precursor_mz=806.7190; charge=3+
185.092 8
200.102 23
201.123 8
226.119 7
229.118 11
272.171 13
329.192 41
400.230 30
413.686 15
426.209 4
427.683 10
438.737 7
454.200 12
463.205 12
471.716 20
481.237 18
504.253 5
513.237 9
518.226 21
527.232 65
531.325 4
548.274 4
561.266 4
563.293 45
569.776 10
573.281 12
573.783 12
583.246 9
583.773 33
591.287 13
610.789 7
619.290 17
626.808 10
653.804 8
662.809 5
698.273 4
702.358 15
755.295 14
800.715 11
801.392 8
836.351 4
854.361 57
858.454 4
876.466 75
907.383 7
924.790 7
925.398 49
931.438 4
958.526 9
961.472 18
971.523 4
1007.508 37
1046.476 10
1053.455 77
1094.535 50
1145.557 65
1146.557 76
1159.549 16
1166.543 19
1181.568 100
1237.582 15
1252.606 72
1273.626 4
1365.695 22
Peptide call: TSAGHEDGVAQLASSMAK[+114.0429]YAGPR (confidence 99%)
Molecular formula: C100H160N32O36S
Share of listed intensity explained: 72%
Backbone bonds with an ion: 16 of 22
Protein: Maestro heat-like repeat-containing protein family member 1 (Mroh1, E0CZ22)
Organism: Mus musculus
Identified fragments: internal-AQ (200.10); internal-AGP (226.12); y2 (272.17); y3 (329.19); y4 (400.23); a5 (426.21); b9++ (427.68); y7++ (438.74); b5 (454.20); b10++ (463.21); y8++ (504.25); b11-H2O++ (518.23); b11++ (527.23); y5 (563.29); b6 (583.25); b12++ (583.77); y10++ (591.29); b13++ (619.29); y11++ (626.81); b14-H2O++ (653.80); b14++ (662.81); b7 (698.27); b8 (755.30); precursor-H2O+++ (800.72); b9-H2O (836.35); b9 (854.36); y7 (876.47); b10-H2O (907.38); b10 (925.40); y8 (1007.51); b11 (1053.46); y9 (1094.54); b12 (1166.54); y10 (1181.57); b13 (1237.58); y11 (1252.61); y12 (1365.70)

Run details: The sample analysed here came from Mus musculus. Sample details: material: macrophages; treatment: lipopolysaccharide; extract: K-ε-GG ubiquitin remnant peptide enrichment. Cleaved with trypsin. Instrument: Q Exactive (fragmentation by HCD).